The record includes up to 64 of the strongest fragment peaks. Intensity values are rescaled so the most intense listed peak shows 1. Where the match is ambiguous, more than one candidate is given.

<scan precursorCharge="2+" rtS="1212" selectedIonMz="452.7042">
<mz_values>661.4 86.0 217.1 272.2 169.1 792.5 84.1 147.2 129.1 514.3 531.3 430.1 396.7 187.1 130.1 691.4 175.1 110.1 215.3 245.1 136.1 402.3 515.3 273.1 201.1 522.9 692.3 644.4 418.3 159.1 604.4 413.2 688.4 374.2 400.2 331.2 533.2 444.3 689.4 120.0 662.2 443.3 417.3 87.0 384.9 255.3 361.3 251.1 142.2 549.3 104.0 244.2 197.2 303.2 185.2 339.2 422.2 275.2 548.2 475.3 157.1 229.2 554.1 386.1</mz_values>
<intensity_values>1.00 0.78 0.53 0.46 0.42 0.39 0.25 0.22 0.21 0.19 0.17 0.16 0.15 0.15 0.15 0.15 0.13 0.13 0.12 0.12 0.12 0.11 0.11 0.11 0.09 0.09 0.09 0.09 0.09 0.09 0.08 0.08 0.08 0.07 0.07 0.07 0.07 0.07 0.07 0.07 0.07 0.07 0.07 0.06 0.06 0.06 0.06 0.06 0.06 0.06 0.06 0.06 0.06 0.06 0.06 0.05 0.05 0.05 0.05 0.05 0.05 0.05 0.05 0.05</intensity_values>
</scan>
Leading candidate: ENSSPENK 0.90
Mods: none
Chemical formula: C35H57N11O17
Mass error: +0.5 ppm
Explained intensity: 20%
Backbone bonds with an ion: 4 of 7
Protein match: Denticleless protein homolog (DTL, Q9NZJ0)
Protein positions: 653-660
Taxon: Homo sapiens
Precursor neutral mass: 903.394 Da
Order not fixed by the main ion series: E1-N2, P5-E6
Assignments:
y1+	147.2
y6+	661.4
b4+	418.3
b6+	644.4
y1-H2O+	129.1
b4-H2O+	400.2
a3+	303.2
y6+ isotope	662.2

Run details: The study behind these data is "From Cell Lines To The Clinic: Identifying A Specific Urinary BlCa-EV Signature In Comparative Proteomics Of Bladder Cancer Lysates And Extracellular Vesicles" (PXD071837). Taxonomy: Homo sapiens. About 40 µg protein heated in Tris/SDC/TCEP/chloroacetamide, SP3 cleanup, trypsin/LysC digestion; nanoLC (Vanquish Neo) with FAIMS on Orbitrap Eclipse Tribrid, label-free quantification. Digestion: trypsin. Spectra from Orbitrap Eclipse, fragmentation method HCD. Fragment masses are of low resolution, good to about 0.5 m/z.